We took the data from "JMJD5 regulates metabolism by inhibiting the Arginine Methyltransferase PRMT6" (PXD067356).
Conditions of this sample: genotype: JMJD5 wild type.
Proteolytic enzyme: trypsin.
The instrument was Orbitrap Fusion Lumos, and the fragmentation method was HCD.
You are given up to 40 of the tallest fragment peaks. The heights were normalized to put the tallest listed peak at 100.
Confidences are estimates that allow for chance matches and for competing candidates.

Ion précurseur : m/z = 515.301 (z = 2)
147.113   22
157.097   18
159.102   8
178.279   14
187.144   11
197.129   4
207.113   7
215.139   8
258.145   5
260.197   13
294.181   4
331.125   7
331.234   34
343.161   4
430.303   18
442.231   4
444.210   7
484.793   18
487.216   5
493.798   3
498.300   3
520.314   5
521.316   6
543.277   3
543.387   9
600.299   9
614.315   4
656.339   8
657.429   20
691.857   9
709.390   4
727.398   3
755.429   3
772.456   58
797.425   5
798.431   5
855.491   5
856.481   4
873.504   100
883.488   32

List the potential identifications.
(+43.01)-LTDNLVALK [0.85] / something else [0.15]

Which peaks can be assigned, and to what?
y(1) (147.11); y(2) (260.20); y(3) (331.23); y(4) (430.30); y(5) (543.39); y(6) (657.43); y(7) (772.46); y(8) (873.50); b(1) (157.10); b(2) (258.15); b(4) (487.22); b(5) (600.30); b(8) (883.49); y(7)-NH3 (755.43); y(8)-H2O (855.49); y(8)-NH3 (856.48); internal TDN (331.13); internal DNL (343.16); internal DNLV (442.23); internal TDNL (444.21)